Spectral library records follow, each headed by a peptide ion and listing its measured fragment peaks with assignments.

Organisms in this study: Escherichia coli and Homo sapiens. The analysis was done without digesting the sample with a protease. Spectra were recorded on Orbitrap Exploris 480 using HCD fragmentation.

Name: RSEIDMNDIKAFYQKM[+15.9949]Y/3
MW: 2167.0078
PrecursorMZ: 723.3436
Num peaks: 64
110.071 30
120.081 33 imm(F)
129.102 100
134.994 10
136.076 34 imm(Y)
143.118 5
157.133 4
159.092 6
165.055 6
171.113 5
173.129 9
182.081 12 y_1
183.149 5
185.128 4
186.123 4
187.145 4
201.124 6
226.120 5
239.152 5
240.134 11
265.119 8 y_2-CH4SO
283.132 5
292.130 6
329.116 7 y_2
457.210 6 y_3
486.271 6 b_4
601.295 16 b_5
637.314 7 b_11²⁺
645.317 4
657.314 4
659.680 8
692.027 5
692.371 5
702.016 6
708.394 4
714.396 4
717.396 6
718.389 4
719.352 5
720.387 5
732.331 6 b_6
753.412 5
759.412 4
766.426 5
797.408 5
832.447 4
833.421 5
856.420 4
864.420 5
873.443 4
887.144 6
890.458 5
891.453 5
902.462 4
913.414 6
920.458 10 b_15²⁺
920.977 7
928.455 5
961.404 34 b_8
966.440 4 y_7
977.389 7
1074.490 16 b_9
1090.482 8
1091.506 6
Confidence in the match: very strong, 99%

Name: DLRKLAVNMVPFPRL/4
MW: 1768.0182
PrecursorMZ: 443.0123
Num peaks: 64
120.081 4 imm(F)
143.118 2 int. AV-CO
170.092 2
171.113 3 int. AV
201.123 6 a_2
214.119 2 int. VN
217.133 7 int. PF-CO
218.095 2
229.118 2 b_2
237.135 2
245.129 4 int. PF
254.161 2 int. PR
271.176 2 y_2-NH3
272.171 5
315.192 8 y_5²⁺
368.229 9 y_3-NH3
374.716 2
384.756 2
385.257 27 y_3
389.750 2 b_7-H2O²⁺
397.730 3
398.760 3 b_7²⁺
417.764 2
424.751 2
433.267 7
447.264 18 b_8-NH3²⁺
448.254 7
455.777 13 b_8²⁺
463.256 3
463.752 2
464.275 2
471.762 3
474.784 4
477.299 4
483.298 16
488.782 2
497.296 3
498.284 2 int. PFPR
507.299 5
507.793 4
512.296 2 b_9-H2O²⁺
512.786 9 b_9-NH3²⁺
516.293 14
521.298 12 b_9²⁺
521.792 10
532.322 7 y_4
556.832 2
570.835 3 b_10²⁺
612.354 2 y_5-NH3
626.400 2 b_5
629.377 100 y_5
697.443 3 b_6
698.433 2
707.420 2
794.451 6
796.492 4
798.456 2
806.476 2
813.481 2
828.477 2
910.546 3 b_8
911.532 2
925.493 4
942.520 2
Confidence in the match: very strong, 99%

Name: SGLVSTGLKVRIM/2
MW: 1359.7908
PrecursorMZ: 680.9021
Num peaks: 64
110.071 27
111.623 3
120.081 25
127.086 4
129.102 64
134.993 7
136.076 23
141.102 4
143.118 4 int. GL-CO
155.082 6
157.134 4
159.092 6
169.134 5
171.114 3 int. GL
173.129 17
183.150 4
185.165 7 int. LV-CO
186.124 7
187.108 5 int. VS
197.129 5
201.124 10
213.123 7
213.160 3 int. LV
215.140 4
226.154 4
240.134 5 b_3-H2O
243.134 3
258.145 63 b_3
329.219 8 a_4
357.214 11 b_4
419.245 7 y_3
444.248 4 b_5
459.287 5 y_8²⁺
502.800 20 y_9²⁺
518.314 10 y_4
549.834 7 b_11²⁺
552.336 21 y_10²⁺
608.315 4
608.879 6 y_11²⁺
637.383 5 y_12²⁺
646.411 15 y_5
662.900 4
671.898 6 precursor-H2O²⁺
672.402 6 precursor-H2O²⁺+i
723.341 5
759.503 7 y_6
773.429 4
816.515 37 y_7
822.413 10
867.506 4
870.489 3
906.466 5
917.564 35 y_8
927.506 5
935.509 4
951.551 4
976.499 4
986.604 4
987.581 4 y_9-NH3
992.516 12
1004.594 100 y_9
1014.538 4
1103.663 24 y_10
1120.563 4
Confidence in the match: very strong, 99%